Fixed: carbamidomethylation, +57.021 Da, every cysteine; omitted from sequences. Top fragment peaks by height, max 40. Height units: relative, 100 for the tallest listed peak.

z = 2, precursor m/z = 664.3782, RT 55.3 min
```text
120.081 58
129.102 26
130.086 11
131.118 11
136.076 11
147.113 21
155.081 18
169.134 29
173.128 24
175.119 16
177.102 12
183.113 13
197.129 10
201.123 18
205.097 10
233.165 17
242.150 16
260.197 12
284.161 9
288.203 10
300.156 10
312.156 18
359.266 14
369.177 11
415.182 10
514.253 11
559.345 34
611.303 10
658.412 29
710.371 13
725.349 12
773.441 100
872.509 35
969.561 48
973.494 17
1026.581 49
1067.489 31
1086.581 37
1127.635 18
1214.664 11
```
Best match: ISTGPVDVAEVLK, probability 99%
Precursor mass error: +1.8 ppm
Intensity explained: 68%
Backbone bonds with an ion: 11 of 12
Organism: Schistosoma mansoni
Explained peaks:
129.102: y1-H2O
130.086: y1-NH3
147.113: y1
155.081: internal-GP
169.134: internal-PV-CO
173.128: a2
183.113: b2-H2O
197.129: internal-PV
201.123: b2
260.197: y2
284.161: b3-H2O
300.156: internal-VAE
312.156: internal-PVD
359.266: y3
369.177: internal-GPVD
415.182: internal-DVAE
559.345: y5
611.303: internal-PVDVAE
658.412: y6
773.441: y7
872.509: y8
969.561: y9
1026.581: y10
1127.635: y11
1214.664: y12

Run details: The biological material was derived from Schistosoma mansoni. Proteolytic enzyme: trypsin.